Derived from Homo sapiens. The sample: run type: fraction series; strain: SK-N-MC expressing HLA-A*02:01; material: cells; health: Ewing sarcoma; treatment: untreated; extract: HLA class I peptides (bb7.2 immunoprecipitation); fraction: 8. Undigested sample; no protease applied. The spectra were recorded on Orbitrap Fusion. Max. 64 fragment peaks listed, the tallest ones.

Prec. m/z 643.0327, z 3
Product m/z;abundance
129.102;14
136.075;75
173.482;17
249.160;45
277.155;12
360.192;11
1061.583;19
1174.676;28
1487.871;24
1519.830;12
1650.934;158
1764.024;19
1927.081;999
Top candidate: YLYTLVITDKEKAEKL (very likely)
PTMs: none | Elemental formula: C90H147N19O27 | Precursor error: +2.5 ppm | Backbone bonds with an ion: 5 of 15 | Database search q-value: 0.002 | Measured neutral mass: 1926.076 Da
Peak annotations:
136.075 immonium Y
249.160 a2
277.155 b2
1061.583 y9
1174.676 y10
1487.871 y13
1650.934 y14
1764.024 y15
1927.081 p